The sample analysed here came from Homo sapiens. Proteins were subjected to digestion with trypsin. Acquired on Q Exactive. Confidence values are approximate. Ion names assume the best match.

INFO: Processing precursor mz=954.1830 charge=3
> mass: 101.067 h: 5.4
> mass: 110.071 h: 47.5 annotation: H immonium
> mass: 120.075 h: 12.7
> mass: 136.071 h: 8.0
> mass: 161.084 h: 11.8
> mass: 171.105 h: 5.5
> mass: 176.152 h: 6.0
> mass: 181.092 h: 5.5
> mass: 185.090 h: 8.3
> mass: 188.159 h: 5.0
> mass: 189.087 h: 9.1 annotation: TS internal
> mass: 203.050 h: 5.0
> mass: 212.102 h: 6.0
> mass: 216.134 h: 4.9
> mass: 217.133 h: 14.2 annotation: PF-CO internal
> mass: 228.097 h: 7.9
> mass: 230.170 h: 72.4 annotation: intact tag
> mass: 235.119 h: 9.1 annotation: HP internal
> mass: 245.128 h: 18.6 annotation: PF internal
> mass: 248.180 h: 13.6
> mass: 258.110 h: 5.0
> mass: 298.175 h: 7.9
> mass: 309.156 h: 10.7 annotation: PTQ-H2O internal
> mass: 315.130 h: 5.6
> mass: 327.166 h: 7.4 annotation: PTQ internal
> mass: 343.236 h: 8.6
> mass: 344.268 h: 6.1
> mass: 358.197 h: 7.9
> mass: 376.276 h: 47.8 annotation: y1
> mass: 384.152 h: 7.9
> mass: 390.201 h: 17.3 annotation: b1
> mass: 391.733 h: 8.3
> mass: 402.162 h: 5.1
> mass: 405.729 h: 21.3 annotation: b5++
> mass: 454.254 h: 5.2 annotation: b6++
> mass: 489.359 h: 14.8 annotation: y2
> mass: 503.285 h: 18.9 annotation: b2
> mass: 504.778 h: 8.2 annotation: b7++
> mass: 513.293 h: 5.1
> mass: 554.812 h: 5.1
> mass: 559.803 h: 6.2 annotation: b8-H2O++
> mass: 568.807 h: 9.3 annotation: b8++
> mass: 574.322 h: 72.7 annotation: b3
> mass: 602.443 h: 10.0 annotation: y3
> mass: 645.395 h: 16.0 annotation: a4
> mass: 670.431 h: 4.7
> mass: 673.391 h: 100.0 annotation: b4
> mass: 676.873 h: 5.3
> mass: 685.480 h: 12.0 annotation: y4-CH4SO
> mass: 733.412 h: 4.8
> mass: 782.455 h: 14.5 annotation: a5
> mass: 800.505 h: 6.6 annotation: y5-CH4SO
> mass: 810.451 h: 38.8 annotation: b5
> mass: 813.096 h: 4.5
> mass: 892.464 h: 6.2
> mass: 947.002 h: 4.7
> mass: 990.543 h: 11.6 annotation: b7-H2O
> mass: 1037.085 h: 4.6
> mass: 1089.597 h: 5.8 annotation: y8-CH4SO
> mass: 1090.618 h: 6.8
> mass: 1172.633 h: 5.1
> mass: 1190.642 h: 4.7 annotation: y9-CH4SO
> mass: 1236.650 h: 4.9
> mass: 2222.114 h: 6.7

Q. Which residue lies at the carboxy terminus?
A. Lysine, i.e. K.

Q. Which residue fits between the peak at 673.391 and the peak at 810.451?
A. Gap: 137.060 | Match: histidine (H) | Residue mass: 137.059

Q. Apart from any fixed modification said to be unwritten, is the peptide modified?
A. Yes, it carries a TMT 6/10/11-plex tag on the N-terminus, carbamidomethylation on C1, oxidation on M18 and a TMT 6/10/11-plex tag on K21.

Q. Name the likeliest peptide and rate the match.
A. {"(+229.16)-C(+57.02)IAVHPTQPFILTSSDDM(+15.99)LIK(+229.16)": 0.99}

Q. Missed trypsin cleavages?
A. None.

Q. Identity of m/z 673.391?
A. The ion b4 gives the peak at m/z 673.391; it corresponds to the first 4 residues (CIAV), charge 1+.

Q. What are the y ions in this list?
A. y1, y2 and y3.

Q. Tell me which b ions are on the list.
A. b1, b2, b3, b4, b5, b6, b7 and b8.